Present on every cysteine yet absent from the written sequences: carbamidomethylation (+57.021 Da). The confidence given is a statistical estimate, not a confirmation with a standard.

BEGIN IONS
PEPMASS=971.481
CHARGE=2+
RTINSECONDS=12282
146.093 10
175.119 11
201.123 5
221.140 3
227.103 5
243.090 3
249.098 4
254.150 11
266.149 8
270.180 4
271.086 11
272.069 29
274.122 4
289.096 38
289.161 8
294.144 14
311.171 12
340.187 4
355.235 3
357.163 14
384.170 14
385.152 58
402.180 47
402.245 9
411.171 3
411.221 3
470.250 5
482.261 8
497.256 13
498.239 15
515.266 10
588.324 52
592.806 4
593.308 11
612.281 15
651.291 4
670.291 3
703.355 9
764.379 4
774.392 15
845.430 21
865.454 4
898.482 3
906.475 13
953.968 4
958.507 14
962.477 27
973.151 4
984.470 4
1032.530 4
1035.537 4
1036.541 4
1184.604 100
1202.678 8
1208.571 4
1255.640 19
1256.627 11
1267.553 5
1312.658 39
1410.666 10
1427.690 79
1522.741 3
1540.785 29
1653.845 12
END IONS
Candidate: QCLLN[Deamidated]GAPELAADWLNR (prob. 99%)
Molecular formula: C84H132N24O27S
Share of listed intensity explained: 79%
Bonds covered: 14 of 16
Precursor neutral mass: 1940.947 Da
Peak identities: 1184.604 -> y10, 1427.690 -> y13, 385.152 -> b3-NH3, 588.324 -> y4, 402.180 -> b3, 1312.658 -> y12, 289.096 -> b2, 272.069 -> b2-NH3, 1540.785 -> y14, 962.477 -> parent-H2O²⁺, 845.430 -> y7, 1255.640 -> y11, 774.392 -> y6, 612.281 -> b5-H2O, 498.239 -> b4-NH3, 384.170 -> b3-H2O, 958.507 -> y8, 497.256 -> b4-H2O, 1653.845 -> y15, 175.119 -> y1, 271.086 -> b2-H2O, 515.266 -> b4, 1410.666 -> y13-NH3, 402.245 -> y3, 703.355 -> y5, 289.161 -> y2, 482.261 -> internal PELAA, 227.103 -> internal PE, 592.806 -> y10²⁺, 274.122 -> internal CL, 340.187 -> internal PEL, 670.291 -> b6-NH3, 411.221 -> internal APEL

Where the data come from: The material is from Homo sapiens. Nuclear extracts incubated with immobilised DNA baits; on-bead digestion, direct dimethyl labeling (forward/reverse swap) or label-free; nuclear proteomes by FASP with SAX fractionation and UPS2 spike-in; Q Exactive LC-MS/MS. Experimental condition: material: peripheral blood mononuclear cell nuclear extract; treatment: none (nuclear proteome); extract: nuclear extract, FASP digest; method: label-free, SAX fractionation; fraction: SAX pH 3. Proteins were proteolysed with trypsin. The experiment used HCD for fragmentation.